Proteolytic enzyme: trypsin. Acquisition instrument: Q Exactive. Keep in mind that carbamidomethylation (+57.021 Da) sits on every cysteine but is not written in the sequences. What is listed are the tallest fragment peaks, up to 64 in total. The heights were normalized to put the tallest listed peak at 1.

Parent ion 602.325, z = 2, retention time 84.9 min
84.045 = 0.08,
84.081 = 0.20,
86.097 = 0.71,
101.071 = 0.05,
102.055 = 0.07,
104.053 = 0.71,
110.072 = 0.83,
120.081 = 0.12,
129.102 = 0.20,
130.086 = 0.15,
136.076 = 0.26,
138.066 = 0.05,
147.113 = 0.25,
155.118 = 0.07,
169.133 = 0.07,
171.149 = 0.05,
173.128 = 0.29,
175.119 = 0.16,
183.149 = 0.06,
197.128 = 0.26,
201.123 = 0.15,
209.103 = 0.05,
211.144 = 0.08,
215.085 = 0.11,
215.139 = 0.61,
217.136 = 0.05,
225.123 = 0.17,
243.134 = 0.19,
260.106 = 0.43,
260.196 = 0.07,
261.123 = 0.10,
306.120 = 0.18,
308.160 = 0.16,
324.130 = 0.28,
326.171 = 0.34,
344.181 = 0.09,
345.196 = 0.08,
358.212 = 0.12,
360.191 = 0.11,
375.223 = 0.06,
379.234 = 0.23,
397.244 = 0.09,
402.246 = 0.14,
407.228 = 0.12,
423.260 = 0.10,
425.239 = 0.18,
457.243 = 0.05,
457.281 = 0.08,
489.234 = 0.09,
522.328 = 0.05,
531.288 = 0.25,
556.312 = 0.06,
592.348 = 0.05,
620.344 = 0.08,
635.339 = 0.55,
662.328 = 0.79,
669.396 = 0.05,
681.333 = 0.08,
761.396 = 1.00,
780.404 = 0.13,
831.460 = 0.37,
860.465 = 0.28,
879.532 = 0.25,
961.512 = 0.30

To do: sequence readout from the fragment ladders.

The precursor ion (m/z 602.325, charge 2+) has a neutral mass of 1202.635 Da.

y-ion ladder, read starting at the C-terminus, from H2O plus a proton (19.018):
y1 175.119: +156.101 = R
y3 402.246: +227.127 = a gap that may be A + R, or L/I + N, or Q + V (this step gives no order)
y4 531.288: +129.042 = E
y5 662.328: +131.040 = M
y6 761.396: +99.068 = V
y7 860.465: +99.069 = V
y8 961.512: +101.047 = T
Last y -> MH+ (whole peptide): 242.13 = a gap that may be E + L/I, or K + N (this step gives no order)

b ladder, read from the N-terminal end, beginning with a proton (1.007):
b2 243.134: +242.127 = a gap that may be E + L/I, or K + N (this step gives no order)
b3 344.181: +101.047 = T

Partial sequence: [242.127 Da]TVVME[227.127 Da]R.

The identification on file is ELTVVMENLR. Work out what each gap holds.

EL weighs 242.127, for the gap of 242.127.
NL weighs 227.127, for the gap of 227.127.
Total: 1202.633 Da calculated, 1202.635 Da from the precursor.

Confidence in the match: 0.99
Fragment ions: 84.045 (imm E-H2O), 86.097 (imm L/I), 102.055 (a1), 104.053 (imm M), 173.128 (int(TV-CO)), 175.119 (y1), 201.123 (int(TV)), 215.139 (a2), 225.123 (b2-H2O), 243.134 (b2), 326.171 (b3-H2O), 344.181 (b3), 402.246 (y3), 425.239 (b4-H2O), 531.288 (y4), 662.328 (y5), 761.396 (y6), 860.465 (y7), 961.512 (y8)